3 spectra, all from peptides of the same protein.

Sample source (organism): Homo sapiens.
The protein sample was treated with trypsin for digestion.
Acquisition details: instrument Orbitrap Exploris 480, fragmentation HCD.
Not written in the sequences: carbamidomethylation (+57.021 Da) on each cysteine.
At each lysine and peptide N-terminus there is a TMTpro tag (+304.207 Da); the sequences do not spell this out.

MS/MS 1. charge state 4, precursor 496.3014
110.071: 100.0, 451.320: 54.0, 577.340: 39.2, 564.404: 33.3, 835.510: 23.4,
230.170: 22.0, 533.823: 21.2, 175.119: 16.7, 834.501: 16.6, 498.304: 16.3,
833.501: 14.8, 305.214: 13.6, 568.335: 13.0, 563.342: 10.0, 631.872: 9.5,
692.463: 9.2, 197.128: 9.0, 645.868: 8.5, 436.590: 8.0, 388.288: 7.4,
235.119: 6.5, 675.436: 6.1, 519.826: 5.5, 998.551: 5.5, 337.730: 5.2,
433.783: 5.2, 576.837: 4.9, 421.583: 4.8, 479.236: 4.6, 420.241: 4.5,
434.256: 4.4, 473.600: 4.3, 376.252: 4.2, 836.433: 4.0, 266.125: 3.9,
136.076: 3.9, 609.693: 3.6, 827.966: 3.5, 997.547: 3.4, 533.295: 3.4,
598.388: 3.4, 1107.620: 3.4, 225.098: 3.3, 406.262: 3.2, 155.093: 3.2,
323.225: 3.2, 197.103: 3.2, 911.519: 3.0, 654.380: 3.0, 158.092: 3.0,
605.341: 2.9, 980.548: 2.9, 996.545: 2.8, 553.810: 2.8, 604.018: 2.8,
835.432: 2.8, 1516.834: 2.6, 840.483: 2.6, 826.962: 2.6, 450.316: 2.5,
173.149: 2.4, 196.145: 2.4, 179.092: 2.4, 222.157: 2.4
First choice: EKEASHQLK 99%
Ion assignments: imm H = 110.071 | int(SH-CO) = 197.103 | int(SH) = 225.098 | int(HQ) = 266.125 | cleaved tag = 305.214 | a1 = 406.262 | b2²⁺ = 433.783 | b1 = 434.256 | y1 = 451.320 | b7³⁺ = 473.600 | b3²⁺ = 498.304 | b4²⁺ = 533.823 | y2 = 564.404 | b5-H2O²⁺ = 568.335 | b5²⁺ = 577.340 | b6²⁺ = 645.868 | y3-NH3 = 675.436 | y3 = 692.463

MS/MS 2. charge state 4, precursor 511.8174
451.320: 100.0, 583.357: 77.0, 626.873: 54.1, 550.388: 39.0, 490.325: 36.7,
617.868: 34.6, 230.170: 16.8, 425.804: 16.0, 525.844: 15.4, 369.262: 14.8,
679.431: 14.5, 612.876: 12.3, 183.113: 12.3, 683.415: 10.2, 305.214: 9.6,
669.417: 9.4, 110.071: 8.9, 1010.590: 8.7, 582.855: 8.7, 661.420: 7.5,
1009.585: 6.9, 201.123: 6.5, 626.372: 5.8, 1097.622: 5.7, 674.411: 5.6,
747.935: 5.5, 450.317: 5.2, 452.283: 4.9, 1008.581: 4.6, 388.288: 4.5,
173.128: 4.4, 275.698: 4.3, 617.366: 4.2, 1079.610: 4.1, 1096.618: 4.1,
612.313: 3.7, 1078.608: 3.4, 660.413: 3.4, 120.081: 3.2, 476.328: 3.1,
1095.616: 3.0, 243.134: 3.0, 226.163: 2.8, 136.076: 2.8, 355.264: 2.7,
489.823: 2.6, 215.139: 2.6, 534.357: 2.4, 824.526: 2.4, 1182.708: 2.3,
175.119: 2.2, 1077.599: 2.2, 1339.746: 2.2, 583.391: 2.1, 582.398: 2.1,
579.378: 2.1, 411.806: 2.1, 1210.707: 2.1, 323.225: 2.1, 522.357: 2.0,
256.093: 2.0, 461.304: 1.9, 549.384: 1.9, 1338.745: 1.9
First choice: KLEADSLEVK 99%
Ion assignments: int(SL-CO) = 173.128 | int(SL-H2O) = 183.113 | int(SL) = 201.123 | int(LE-CO) = 215.139 | y1²⁺ = 226.163 | int(LE) = 243.134 | y2²⁺ = 275.698 | cleaved tag = 305.214 | b1²⁺ = 369.262 | b2²⁺ = 425.804 | y1 = 451.320 | b3²⁺ = 490.325 | b4²⁺ = 525.844 | y2 = 550.388 | b5²⁺ = 583.357 | b6-H2O²⁺ = 617.868 | b6²⁺ = 626.873 | y3-H2O = 661.420 | b7-H2O²⁺ = 674.411 | y3 = 679.431 | b7²⁺ = 683.415 | b8²⁺ = 747.935

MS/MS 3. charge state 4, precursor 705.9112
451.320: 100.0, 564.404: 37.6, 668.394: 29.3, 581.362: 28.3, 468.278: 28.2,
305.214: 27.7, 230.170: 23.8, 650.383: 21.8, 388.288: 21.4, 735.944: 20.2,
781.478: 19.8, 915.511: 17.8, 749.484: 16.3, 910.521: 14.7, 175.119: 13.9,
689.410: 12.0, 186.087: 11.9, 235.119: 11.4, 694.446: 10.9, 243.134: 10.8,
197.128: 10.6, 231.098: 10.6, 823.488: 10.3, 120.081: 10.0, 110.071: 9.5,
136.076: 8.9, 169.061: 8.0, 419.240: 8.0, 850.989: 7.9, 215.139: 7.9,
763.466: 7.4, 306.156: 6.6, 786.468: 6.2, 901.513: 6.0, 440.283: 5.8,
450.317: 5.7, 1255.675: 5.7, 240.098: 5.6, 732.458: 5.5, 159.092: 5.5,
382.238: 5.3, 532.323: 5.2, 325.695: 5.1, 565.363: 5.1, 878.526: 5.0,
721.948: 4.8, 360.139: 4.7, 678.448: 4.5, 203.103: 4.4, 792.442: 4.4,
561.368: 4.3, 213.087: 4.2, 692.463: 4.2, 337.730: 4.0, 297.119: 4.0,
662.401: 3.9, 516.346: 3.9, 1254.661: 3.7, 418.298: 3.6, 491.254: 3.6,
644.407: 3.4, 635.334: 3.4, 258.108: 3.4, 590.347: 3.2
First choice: YLSLEQKTEELEGQIK 99%
Ion assignments: imm Y = 136.076 | int(GQ) = 186.087 | int(TE-CO) = 203.103 | int(TE-H2O) = 213.087 | int(LE-CO) = 215.139 | int(TE) = 231.098 | int(EQ-H2O) = 240.098 | int(LE) = 243.134 | int(EQ) = 258.108 | cleaved tag = 305.214 | int(TEE) = 360.139 | a1 = 440.283 | y1 = 451.320 | b1 = 468.278 | int(QK) = 561.368 | y2 = 564.404 | b2 = 581.362 | b3-H2O = 650.383 | b3 = 668.394 | y3 = 692.463 | y4-NH3 = 732.458 | b7²⁺ = 735.944 | y4 = 749.484 | b4-H2O = 763.466 | b4 = 781.478 | b8²⁺ = 786.468 | int(KTEE) = 792.442 | b9²⁺ = 850.989 | y5 = 878.526 | b5 = 910.521 | b10²⁺ = 915.511

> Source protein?
Early endosome antigen 1 (EEA1, Q15075).

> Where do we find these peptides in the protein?
YLSLEQKTEELEGQIK (718-733), KLEADSLEVK (734-743), EKEASHQLK (922-930).

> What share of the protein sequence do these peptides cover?
The protein has 1411 residues and they cover 35 of them (2%).